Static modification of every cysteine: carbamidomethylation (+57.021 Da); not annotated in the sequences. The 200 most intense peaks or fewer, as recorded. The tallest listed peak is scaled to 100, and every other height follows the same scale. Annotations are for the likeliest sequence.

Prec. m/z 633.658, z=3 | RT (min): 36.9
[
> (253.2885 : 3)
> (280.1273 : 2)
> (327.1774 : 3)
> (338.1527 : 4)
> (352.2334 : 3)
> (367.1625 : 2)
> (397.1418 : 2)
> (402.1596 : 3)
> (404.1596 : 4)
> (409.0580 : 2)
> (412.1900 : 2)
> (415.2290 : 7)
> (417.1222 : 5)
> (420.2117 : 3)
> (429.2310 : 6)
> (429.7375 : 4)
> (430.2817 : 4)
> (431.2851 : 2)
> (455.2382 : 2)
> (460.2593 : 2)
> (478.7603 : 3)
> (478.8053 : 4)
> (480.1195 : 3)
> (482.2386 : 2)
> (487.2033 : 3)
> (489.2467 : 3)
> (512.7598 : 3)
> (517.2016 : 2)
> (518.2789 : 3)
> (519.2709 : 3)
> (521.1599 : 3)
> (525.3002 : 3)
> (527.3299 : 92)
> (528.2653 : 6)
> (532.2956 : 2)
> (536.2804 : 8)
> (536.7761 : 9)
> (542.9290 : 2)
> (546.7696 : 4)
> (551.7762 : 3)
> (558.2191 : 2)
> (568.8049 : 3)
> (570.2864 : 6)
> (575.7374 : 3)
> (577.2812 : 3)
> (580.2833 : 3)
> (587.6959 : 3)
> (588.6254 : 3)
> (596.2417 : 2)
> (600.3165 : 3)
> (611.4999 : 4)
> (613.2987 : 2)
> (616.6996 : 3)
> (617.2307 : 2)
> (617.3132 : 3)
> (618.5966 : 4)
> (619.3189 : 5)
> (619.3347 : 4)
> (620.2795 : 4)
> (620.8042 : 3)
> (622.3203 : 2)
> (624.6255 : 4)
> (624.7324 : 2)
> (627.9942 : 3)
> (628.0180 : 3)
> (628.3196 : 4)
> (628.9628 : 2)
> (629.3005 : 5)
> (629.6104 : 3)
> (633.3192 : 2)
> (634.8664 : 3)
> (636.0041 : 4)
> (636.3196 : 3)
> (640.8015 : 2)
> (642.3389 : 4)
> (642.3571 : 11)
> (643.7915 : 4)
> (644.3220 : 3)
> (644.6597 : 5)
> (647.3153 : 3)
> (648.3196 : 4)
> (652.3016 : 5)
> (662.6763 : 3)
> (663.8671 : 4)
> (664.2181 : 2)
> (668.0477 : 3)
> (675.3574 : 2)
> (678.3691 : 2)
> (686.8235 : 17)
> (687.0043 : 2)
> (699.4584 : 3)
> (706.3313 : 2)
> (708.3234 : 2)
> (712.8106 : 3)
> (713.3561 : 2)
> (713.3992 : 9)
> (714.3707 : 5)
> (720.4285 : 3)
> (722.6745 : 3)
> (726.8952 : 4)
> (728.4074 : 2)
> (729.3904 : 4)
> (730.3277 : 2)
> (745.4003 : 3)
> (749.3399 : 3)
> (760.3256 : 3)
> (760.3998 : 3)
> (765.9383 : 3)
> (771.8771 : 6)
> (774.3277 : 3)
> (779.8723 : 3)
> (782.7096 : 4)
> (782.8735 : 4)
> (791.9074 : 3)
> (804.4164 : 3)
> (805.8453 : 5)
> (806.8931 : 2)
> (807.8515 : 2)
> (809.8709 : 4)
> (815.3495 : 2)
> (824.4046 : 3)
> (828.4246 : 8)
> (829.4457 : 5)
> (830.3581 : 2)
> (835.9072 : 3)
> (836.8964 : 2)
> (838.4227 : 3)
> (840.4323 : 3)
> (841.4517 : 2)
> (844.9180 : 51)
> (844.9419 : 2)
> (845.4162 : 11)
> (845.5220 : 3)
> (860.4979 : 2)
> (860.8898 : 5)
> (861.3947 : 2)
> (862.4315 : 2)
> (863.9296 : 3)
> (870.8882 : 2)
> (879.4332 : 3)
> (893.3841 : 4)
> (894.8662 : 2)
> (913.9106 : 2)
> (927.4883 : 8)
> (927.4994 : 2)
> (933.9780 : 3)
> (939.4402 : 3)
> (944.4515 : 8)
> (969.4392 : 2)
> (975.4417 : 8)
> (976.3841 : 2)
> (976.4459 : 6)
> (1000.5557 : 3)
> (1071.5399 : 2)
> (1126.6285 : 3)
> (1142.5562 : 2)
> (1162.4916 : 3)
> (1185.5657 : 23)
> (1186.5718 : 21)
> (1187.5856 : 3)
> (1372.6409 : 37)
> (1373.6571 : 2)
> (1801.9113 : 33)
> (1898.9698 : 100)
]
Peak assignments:
* 429.2310 = b7++
* 430.2817 = y4
* 431.2851 = y4 M+1
* 478.7603 = b8++
* 512.7598 = y10-H2O++
* 527.3299 = y5
* 536.2804 = b9++
* 577.2812 = y11-H2O++
* 620.8042 = b11-NH3++
* 642.3571 = y6
* 686.8235 = b12++
* 713.3992 = y7
* 728.4074 = b6
* 828.4246 = y8
* 835.9072 = y15-H2O++
* 840.4323 = b7-NH3
* 844.9180 = y15++
* 845.4162 = y15++ M+1
* 1071.5399 = b9
* 1372.6409 = b12
* 1801.9113 = y16
* 1898.9698 = parent
Best hit: PLFDRVEVDDADPAALR
Reliability: 99%
Mods: none
Molecular formula: C83H131N23O28
Cleavages seen: 10 of 16
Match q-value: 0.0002
Protein's organism: Caulobacter vibrioides
Neutral mass: 1897.952 Da
Peptide ends: one end was not made by the enzyme

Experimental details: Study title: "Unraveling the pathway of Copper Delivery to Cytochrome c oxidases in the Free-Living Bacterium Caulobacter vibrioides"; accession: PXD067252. Sample source (organism): Caulobacter vibrioides NA1000. The sample: strain: NA1000; material: whole cells. Digestion of the proteins employed trypsin. The instrument was timsTOF Pro.